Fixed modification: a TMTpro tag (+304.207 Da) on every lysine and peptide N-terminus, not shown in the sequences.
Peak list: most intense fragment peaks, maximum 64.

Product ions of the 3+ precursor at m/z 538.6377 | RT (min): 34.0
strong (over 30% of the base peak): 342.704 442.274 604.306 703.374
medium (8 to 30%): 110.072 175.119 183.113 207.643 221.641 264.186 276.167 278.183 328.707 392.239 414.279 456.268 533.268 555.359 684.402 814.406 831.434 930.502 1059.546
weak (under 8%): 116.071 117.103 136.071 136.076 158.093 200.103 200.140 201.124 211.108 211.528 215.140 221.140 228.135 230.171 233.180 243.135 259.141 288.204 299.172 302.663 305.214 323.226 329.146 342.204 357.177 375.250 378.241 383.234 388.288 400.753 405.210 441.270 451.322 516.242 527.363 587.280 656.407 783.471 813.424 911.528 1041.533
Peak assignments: 175.119 y1, 276.167 y2, 405.210 y3, 533.268 y4, 604.306 y5, 703.374 y6, 831.434 y7, 930.502 y8, 1059.546 y9, 442.274 b1, 221.641 b1²⁺, 555.359 b2, 278.183 b2²⁺, 684.402 b3, 342.704 b3²⁺, 783.471 b4, 392.239 b4²⁺, 911.528 b5, 456.268 b5²⁺, 158.093 y1-NH3, 259.141 y2-NH3, 516.242 y4-NH3, 587.280 y5-NH3, 813.424 y7-H2O, 814.406 y7-NH3, 1041.533 y9-H2O, 383.234 b4-H2O²⁺, 414.279 a1, 527.363 a2, 656.407 a3, 200.103 int(AQ), 200.140 int(VQ-CO), 215.140 int(IE-CO), 228.135 int(VQ), 243.135 int(IE), 299.172 int(QVA), 329.146 int(AQE), 342.204 int(IEV), 357.177 int(EVQ), 110.072 immonium H, 305.214 cleaved tag
Leading candidate: HIEVQVAQETR (confident)
Modifications: only the fixed ones
Chemical formula: C63[13C]7H117N19[15N]2O22
Explained intensity: 83%
Backbone bonds with an ion: 10 of 10
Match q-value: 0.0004
From protein: C-Jun-amino-terminal kinase-interacting protein 4 (Spag9, Q58A65)
Taxon: Mus musculus
Neutral mass: 1612.891 Da
Order not fixed by the main ion series: none

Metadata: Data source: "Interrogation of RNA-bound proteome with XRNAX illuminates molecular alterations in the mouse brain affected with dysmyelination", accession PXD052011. The sample was prepared from Mus musculus. Recorded for this sample: material: whole brain. For digestion, trypsin was used. The fragmentation method was HCD, and the measurements were made on Q Exactive HF-X.